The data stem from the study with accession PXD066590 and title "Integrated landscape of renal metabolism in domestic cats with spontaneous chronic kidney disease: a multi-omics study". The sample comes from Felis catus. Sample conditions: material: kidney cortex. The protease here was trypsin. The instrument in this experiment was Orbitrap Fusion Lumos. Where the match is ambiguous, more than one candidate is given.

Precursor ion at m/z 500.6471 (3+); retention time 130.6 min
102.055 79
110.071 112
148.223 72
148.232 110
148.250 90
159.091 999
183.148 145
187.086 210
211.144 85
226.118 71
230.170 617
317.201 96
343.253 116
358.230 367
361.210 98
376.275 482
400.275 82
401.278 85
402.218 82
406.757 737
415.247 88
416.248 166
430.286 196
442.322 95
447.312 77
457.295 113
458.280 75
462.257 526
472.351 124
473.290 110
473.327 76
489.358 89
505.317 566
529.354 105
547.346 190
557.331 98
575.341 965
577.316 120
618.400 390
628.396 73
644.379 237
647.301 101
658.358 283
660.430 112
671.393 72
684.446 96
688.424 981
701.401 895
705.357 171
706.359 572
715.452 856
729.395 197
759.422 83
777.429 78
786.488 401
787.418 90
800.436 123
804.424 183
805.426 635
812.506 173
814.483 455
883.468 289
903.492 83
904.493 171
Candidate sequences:
#1 (+229.16)-MTILPPLEK(+229.16) 99%
PTMs: a TMT 6/10/11-plex tag on the N-terminus and a TMT 6/10/11-plex tag on K9
Monoisotopic mass: 1498.9199 Da
Precursor error: -0.3 ppm
Intensity explained: 44%
Protein: alanine transaminase (GPT, A0ABI7VSH9)
Location: 529-537
Taxon: Felis catus
Observed mass: 1498.919 Da
Fragment annotation:
102.055 79 E immonium
110.071 112 ?
148.223 72 ?
148.232 110 ?
148.250 90 ?
159.091 999 ?
183.148 145 ?
187.086 210 ?
211.144 85 ?
226.118 71 ?
230.170 617 tag ion
317.201 96 ?
343.253 116 ?
358.230 367 y4^2
361.210 98 b1
376.275 482 y1
400.275 82 ?
401.278 85 ?
402.218 82 ?
406.757 737 y5^2
415.247 88 ?
416.248 166 ?
430.286 196 ?
442.322 95 ?
447.312 77 ?
457.295 113 ?
458.280 75 ?
462.257 526 b2
472.351 124 ?
473.290 110 ?
473.327 76 ?
489.358 89 ?
505.317 566 y2
529.354 105 ?
547.346 190 a3
557.331 98 b3-H2O
575.341 965 b3
577.316 120 ?
618.400 390 y3
628.396 73 ?
644.379 237 ?
647.301 101 ?
658.358 283 ?
660.430 112 a4
671.393 72 ?
684.446 96 ?
688.424 981 b4
701.401 895 ?
705.357 171 ?
706.359 572 ?
715.452 856 y4
729.395 197 ?
759.422 83 ?
777.429 78 ?
786.488 401 ?
787.418 90 ?
800.436 123 ?
804.424 183 ?
805.426 635 ?
812.506 173 y5
814.483 455 ?
883.468 289 ?
903.492 83 ?
904.493 171 ?